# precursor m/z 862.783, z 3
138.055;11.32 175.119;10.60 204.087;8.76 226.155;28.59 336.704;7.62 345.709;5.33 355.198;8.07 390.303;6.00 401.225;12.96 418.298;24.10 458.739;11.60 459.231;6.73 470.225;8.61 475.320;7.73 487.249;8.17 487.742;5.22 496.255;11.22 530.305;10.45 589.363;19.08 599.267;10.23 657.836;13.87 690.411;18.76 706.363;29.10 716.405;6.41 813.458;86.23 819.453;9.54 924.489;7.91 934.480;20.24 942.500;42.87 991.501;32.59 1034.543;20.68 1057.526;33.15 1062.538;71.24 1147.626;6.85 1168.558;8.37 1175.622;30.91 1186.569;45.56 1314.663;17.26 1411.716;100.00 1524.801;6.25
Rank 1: IGNTEDGALPK(+304.21)EDEPSVGQVAR
Reliability: probable
Could also be: none
Modified residues: a TMTpro tag on K11
Chemical formula: C103[13C]7H181N29[15N]2O40
Calculated monoisotopic mass: 2585.3258 Da
Organism: Mus musculus
Measured neutral mass: 2585.327 Da
Annotated peaks: 813.458 y(8), 1186.569 y(11), 942.500 y(9), 1057.526 y(10), 175.119 y(1), 530.305 y(5), 1168.558 y(11)-H2O, 924.489 y(9)-H2O, 716.405 y(7)

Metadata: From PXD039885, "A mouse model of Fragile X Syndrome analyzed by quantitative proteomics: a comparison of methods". Taxonomy: Mus musculus. Experimental condition: material: cerebellum; tmt mix: wild type and Fmr1 knockout. Digest: trypsin. Instrument: Orbitrap Eclipse; fragmentation: HCD.